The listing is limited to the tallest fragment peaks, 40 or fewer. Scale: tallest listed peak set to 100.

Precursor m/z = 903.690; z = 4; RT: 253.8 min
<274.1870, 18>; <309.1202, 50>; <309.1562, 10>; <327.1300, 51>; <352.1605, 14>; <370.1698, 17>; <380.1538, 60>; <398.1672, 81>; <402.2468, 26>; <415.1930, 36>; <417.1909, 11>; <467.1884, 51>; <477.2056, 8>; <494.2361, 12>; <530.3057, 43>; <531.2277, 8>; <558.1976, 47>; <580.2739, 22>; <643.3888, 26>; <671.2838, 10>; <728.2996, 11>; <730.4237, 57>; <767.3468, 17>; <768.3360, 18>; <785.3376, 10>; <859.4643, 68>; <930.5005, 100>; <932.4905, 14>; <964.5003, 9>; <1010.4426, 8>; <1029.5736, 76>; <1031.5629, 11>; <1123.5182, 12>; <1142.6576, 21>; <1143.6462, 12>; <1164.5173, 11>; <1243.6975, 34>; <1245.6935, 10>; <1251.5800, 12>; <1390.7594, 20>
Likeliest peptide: [-17.0265]-QQSAC[+57.0215]IGGPPNAC[+57.0215]LDQLQNWFTIVAESLQQVR
Confidence in the match: very strong
Also possible: -
Chemical formula: C156H243N45O50S2
Bond coverage: 18 of 31
Neutral mass: 3610.731 Da
Order taken from the database: Q1-S3, P9-A12, C13-W20, V31-R32
Peak identities:
274.19	y2
402.25	y3
530.31	y4
643.39	y5
730.42	y6
859.46	y7
930.50	y8
1029.57	y9
1142.66	y10
1243.70	y11
1390.76	y12
327.13	b3
398.17	b4
558.20	b5
671.28	b6
728.30	b7
785.34	b8
1164.52	b12
309.12	b3-18
380.15	b4-18
370.17	a4
309.16	int(PPN)

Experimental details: The specimen is from Homo sapiens. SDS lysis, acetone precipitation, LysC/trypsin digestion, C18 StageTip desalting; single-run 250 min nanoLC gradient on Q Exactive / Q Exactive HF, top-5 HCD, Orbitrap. Digestion was done with trypsin. Fragmentation mode: HCD.